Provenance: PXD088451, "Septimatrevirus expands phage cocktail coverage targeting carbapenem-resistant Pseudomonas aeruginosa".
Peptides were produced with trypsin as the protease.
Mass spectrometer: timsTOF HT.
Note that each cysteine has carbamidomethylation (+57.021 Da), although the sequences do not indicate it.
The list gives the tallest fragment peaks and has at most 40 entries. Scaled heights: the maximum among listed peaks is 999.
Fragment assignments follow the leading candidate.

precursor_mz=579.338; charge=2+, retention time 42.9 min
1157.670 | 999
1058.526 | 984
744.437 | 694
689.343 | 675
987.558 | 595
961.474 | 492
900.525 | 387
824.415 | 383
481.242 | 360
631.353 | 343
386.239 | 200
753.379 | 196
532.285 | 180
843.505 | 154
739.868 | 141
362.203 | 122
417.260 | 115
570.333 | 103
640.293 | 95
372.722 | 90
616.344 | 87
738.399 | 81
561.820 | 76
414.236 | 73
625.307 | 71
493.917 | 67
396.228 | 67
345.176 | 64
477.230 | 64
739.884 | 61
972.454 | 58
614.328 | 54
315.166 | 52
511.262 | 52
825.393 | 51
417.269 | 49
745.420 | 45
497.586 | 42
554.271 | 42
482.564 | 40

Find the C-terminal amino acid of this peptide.
That is lysine (K).

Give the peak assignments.
315.166 → b4
372.722 → y6²⁺
386.239 → a5
396.228 → b5-H2O
414.236 → b5
417.260 → y3
532.285 → y4
570.333 → prec-H2O²⁺
614.328 → y5-NH3
631.353 → y5
744.437 → y6
843.505 → y7
900.525 → y8
987.558 → y9
1157.670 → prec

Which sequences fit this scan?
GLSGVLVDNRK (prob. 99%)

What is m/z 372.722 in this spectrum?
The peak at m/z 372.722 is assigned to y6²⁺, which represents the last 6 residues (LVDNRK), charge 2+.

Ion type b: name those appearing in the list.
b4 and b5.

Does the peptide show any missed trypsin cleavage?
Yes: after R10 (1 in all).